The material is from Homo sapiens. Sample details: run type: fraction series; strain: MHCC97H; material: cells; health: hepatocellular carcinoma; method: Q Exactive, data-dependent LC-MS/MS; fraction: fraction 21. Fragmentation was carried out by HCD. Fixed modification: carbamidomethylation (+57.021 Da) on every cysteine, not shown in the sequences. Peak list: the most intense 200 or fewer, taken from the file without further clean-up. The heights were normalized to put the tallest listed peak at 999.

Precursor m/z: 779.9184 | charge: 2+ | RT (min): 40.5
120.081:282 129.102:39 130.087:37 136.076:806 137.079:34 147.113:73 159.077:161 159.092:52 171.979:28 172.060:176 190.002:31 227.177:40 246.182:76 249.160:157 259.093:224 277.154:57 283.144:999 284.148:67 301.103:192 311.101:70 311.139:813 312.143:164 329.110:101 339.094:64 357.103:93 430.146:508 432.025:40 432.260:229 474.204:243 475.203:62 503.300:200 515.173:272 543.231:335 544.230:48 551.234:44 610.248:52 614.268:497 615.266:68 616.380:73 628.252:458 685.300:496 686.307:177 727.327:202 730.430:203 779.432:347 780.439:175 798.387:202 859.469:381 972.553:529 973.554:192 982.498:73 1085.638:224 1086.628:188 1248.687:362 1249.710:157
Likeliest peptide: YFYLLENIAWVK
Confidence: tentative
Competing matches: YFYLLENLAWVK (tentative)
Precursor neutral mass: 1557.822 Da
Peak annotations (top candidate):
ion	m/z
y1	147.113
y2	246.182
y3	432.260
y4	503.300
y5	616.380
y6	730.430
y7	859.469
y8	972.553
y9	1085.638
y10	1248.687
b2	311.139
b3	474.204
y1-H2O	129.102
y1-NH3	130.087
a2	283.144
internal LL	227.177
internal YL-CO	249.160
internal YL	277.154
immonium F	120.081
immonium Y	136.076
immonium W	159.092
immonium Y iso1	137.079
a2 iso1	284.148
b2 iso1	312.143
b3 iso1	475.203
y8 iso1	973.554